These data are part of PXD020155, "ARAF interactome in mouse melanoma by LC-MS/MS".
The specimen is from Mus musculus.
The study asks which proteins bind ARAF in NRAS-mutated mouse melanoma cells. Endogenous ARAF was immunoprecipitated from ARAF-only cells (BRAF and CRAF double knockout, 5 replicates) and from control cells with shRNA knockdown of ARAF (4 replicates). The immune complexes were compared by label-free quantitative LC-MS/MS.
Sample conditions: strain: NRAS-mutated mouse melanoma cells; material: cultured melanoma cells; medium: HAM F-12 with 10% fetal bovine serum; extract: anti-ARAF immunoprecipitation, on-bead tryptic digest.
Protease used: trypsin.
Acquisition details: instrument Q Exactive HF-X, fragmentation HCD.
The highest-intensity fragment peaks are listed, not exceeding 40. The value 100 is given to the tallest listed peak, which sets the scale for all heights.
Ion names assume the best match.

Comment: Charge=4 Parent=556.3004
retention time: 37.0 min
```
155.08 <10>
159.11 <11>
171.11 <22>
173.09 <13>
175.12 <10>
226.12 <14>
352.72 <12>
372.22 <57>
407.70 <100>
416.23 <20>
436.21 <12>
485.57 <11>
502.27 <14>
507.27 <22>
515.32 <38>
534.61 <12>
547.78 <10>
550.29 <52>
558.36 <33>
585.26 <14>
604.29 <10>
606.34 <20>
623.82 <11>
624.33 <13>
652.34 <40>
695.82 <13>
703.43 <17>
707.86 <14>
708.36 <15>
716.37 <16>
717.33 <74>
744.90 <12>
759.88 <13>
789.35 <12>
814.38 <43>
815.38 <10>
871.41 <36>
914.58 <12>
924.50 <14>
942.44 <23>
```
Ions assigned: 744.90 = y13^2+, 507.27 = b4, 606.34 = b5
Best match: HQLQVQAESALKEQEDLKK
Estimated probability: 0.60
Alternatives: nothing close